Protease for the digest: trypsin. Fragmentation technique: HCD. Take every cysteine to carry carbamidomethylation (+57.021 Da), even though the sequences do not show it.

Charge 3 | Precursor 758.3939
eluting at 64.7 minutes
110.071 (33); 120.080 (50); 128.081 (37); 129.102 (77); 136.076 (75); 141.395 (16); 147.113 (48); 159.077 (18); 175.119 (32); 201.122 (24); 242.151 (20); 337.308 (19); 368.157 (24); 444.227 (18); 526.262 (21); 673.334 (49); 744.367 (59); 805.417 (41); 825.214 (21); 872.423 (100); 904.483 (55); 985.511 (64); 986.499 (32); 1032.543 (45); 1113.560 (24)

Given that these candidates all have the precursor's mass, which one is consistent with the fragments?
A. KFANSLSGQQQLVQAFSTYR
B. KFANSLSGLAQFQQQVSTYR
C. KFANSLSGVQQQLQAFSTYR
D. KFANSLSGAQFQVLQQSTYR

Selected: C, KFANSLSGVQQQLQAFSTYR. Matching the b and y ions to the spectrum gives 6 for A, 3 for B, 10 for C and 3 for D.

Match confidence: 99%
Matched peaks:
120.080 F immonium
136.076 Y immonium
175.119 y1
201.122 internal SL
242.151 internal QL
444.227 b4-17
526.262 y4
673.334 y5
744.367 y6
805.417 b8
872.423 y7
904.483 b9
985.511 y8
1032.543 b10
1113.560 y9